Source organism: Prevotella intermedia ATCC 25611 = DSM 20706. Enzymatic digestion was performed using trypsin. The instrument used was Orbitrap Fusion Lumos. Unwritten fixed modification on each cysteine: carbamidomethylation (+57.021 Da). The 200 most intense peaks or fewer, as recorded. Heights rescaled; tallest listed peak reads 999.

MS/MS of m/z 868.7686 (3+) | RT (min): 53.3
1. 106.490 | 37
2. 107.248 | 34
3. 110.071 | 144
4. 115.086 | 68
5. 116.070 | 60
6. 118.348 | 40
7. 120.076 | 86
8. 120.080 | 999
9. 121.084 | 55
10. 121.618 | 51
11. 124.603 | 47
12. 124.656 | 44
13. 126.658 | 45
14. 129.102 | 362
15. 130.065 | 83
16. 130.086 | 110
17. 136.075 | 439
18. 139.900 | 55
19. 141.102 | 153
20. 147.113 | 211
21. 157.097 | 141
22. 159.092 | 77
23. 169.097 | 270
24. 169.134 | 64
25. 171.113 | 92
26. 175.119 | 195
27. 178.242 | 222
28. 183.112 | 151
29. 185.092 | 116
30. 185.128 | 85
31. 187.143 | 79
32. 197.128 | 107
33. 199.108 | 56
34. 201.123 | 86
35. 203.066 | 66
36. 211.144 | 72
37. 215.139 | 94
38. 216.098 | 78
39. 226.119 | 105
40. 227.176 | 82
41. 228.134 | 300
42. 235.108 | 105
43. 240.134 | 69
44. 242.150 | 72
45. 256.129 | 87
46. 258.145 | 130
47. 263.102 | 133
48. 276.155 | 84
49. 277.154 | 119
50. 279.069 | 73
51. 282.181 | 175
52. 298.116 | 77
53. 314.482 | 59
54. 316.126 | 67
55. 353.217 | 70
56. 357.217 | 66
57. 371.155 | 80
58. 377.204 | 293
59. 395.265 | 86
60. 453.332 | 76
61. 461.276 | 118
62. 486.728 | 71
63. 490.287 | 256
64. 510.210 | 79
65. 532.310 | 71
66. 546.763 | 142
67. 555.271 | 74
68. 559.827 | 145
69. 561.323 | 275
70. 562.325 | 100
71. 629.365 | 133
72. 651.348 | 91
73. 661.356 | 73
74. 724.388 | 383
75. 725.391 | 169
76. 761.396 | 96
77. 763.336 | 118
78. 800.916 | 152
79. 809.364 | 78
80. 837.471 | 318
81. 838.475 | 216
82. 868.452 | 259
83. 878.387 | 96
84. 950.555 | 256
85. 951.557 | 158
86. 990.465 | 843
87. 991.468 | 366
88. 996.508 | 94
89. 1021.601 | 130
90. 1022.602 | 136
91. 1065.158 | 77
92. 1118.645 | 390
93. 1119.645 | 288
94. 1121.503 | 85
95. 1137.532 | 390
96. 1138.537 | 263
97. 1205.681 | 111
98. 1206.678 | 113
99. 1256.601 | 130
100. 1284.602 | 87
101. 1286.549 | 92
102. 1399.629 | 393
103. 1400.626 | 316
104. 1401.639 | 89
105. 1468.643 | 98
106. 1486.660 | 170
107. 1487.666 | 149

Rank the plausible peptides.
- LNTFRENDFFDSPALLYAITEK (prob. 99%)

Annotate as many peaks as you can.
147.113 is y1, 276.155 is y2, 377.204 is y3, 490.287 is y4, 561.323 is y5, 724.388 is y6, 837.471 is y7, 950.555 is y8, 1021.601 is y9, 1118.645 is y10, 559.827 is y10++, 1205.681 is y11, 228.134 is b2, 761.396 is b6, 990.465 is b8, 1137.532 is b9, 1284.602 is b10, 1399.629 is b11, 1486.660 is b12, 129.102 is y1-H2O, 130.086 is y1-NH3, 258.145 is y2-H2O, 486.728 is b8-H2O++, 1468.643 is b12-H2O, 1256.601 is a10, 141.102 is internal-PA-CO, 157.097 is internal-SP-CO, 169.097 is internal-PA, 185.092 is internal-SP, 185.128 is internal-AL, 187.143 is internal-IT-CO, 197.128 is internal-IT-H2O, 203.066 is internal-DS, 215.139 is internal-IT, 216.098 is internal-NT, 227.176 is internal-LL, 235.108 is internal-YA, 256.129 is internal-SPA, 263.102 is internal-DF, 277.154 is internal-LY, 282.181 is internal-PAL, 371.155 is internal-DSPA, 395.265 is internal-PALL, 461.276 is internal-ALLY, 629.365 is internal-PALLYA, 120.080 is imm F, 136.075 is imm Y, 121.084 is imm F isotope, 562.325 is y5 isotope, 725.391 is y6 isotope, 838.475 is y7 isotope, 951.557 is y8 isotope, 991.468 is b8 isotope, 1022.602 is y9 isotope, 1119.645 is y10 isotope, 1138.537 is b9 isotope, 1206.678 is y11 isotope, 1400.626 is b11 isotope, 1401.639 is b11 2nd isotope, 1487.666 is b12 isotope